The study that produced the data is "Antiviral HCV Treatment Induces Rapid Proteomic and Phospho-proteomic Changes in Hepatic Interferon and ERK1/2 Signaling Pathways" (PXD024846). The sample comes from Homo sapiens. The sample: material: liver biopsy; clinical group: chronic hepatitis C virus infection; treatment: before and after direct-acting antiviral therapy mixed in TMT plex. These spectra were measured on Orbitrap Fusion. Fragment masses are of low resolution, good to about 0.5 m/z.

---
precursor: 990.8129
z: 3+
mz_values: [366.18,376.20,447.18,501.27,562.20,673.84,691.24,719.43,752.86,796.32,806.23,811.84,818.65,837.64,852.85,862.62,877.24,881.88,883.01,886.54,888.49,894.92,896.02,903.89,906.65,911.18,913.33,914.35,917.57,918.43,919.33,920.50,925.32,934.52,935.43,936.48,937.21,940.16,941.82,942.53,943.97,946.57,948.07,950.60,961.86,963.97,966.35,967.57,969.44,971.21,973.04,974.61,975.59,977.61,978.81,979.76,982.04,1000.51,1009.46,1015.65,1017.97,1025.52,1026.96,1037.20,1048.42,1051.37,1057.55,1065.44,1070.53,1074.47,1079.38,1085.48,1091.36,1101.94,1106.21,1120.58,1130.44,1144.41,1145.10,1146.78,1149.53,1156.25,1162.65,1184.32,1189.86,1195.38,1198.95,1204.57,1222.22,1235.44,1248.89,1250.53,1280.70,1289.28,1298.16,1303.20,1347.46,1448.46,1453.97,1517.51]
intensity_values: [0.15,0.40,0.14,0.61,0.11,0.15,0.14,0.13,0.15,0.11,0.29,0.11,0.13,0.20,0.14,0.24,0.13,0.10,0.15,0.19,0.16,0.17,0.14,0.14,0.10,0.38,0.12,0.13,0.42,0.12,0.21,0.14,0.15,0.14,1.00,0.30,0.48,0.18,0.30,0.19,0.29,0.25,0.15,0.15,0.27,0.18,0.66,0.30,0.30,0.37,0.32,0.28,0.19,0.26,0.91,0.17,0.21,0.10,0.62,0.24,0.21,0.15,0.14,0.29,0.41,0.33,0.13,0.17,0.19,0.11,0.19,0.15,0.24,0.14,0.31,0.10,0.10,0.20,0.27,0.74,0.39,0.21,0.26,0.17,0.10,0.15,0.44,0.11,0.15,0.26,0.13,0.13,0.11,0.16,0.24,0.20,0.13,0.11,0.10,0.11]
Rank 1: [TMT6plex]-GTLPPAALESS[Phospho]DSANTTIEDEDAK[TMT6plex]
Assignment confidence: possible, 40%
Alternative assignments: [TMT6plex]-GTLPPAALESSDS[Phospho]ANTTIEDEDAK[TMT6plex] (unlikely, 30%); [TMT6plex]-GTLPPAALES[Phospho]SDSANTTIEDEDAK[TMT6plex] (unlikely, 25%)
Precursor neutral mass: 2969.417 Da
Ion assignments, assuming the first: 376.20 y1, 447.18 y2, 501.27 b3, 562.20 y3, 691.24 y4, 719.43 b13-H3PO4²⁺, 806.23 y5, 811.84 b15-H3PO4²⁺, 862.62 b16-H3PO4²⁺, 911.18 b16²⁺, 935.43 y6, 936.48 y6 M+1, 946.57 y15²⁺, 950.60 b8, 961.86 b17²⁺ or y16-H3PO4²⁺, 969.44 b18-H3PO4²⁺, 1009.46 b18-H2O²⁺, 1048.42 y7, 1149.53 y8, 1156.25 b21-H3PO4²⁺, 1235.44 y21²⁺, 1250.53 y9, 1298.16 b23²⁺